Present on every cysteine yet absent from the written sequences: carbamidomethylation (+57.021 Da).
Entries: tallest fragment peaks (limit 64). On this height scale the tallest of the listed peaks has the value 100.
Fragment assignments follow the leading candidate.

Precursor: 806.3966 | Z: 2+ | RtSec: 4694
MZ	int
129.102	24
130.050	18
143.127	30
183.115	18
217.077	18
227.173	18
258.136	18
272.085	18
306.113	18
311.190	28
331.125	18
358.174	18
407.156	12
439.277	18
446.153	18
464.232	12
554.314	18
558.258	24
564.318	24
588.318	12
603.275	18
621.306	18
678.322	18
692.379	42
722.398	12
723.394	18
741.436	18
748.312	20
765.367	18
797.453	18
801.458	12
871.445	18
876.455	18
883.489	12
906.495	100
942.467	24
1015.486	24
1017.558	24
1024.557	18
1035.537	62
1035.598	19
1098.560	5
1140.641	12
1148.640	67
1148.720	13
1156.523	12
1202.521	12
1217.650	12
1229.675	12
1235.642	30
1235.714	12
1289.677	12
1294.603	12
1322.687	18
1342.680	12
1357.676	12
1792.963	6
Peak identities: {"y4": 564.318, "y5 +Q": 692.379, "y7 +TI": 906.495, "y8 +E": 1035.537, "y9 +L": 1148.640, "y10 +S": 1235.642, "y11 +S": 1322.687, "y10-H2O": 1217.650, "b3-H2O": 272.085, "b5-H2O": 446.153}
Candidate: DSSSSLETIQEFIR
Conf.: 0.99
Alternative assignments: n/a
Molecular formula: C68H110N18O27
Theoretical neutral mass: 1610.7788 Da
Share of listed intensity explained: 33%
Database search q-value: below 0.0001
Neutral mass: 1610.779 Da
Order not fixed by the main ion series: D1-S3, T8-I9, E11-R14

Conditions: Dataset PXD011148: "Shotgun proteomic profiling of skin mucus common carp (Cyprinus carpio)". The specimen is from Cyprinus carpio. Proteins were subjected to digestion with trypsin. Spectrometer: TripleTOF 5600.